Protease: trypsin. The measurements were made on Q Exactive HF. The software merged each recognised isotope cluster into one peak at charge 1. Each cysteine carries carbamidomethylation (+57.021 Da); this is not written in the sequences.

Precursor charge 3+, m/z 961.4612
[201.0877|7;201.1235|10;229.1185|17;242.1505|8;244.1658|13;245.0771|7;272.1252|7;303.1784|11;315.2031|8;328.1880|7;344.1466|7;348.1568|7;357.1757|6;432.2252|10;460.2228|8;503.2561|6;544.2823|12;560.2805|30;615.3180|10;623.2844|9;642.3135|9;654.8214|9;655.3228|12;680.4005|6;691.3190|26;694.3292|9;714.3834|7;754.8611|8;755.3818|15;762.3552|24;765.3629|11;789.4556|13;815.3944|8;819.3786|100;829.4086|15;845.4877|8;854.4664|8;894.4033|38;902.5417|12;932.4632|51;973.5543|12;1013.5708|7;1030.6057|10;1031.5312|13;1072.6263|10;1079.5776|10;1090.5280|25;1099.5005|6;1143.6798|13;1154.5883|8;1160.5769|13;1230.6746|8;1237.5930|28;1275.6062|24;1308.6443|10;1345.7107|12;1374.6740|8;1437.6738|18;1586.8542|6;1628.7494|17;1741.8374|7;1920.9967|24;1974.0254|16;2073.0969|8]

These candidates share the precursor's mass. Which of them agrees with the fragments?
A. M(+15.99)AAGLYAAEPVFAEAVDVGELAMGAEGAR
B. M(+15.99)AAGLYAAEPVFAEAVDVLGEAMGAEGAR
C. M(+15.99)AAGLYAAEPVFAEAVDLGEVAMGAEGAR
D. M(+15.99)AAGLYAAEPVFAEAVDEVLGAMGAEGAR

Answer: D
Match counts for b and y ions: 18 for A, 18 for B, 18 for C and 21 for D.

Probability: 99%
Fragment ions:
201.0877,internal-AE
201.1235,internal-EV-CO
229.1185,internal-EV
242.1505,internal-AGL
245.0771,internal-DE
272.1252,internal-AAE
303.1784,y3
344.1466,internal-VDE
348.1568,internal-FAE
432.2252,y4
460.2228,b5
503.2561,y5
560.2805,y6
615.3180,internal-PVFAEA
623.2844,b6
691.3190,y7
694.3292,b7
762.3552,y8
765.3629,b8
819.3786,y9
894.4033,b9
932.4632,y10
1031.5312,y11
1090.5280,b11
1160.5769,y12
1237.5930,b12
1275.6062,y13
1308.6443,b13
1374.6740,y14
1437.6738,b14
1628.7494,y17-NH3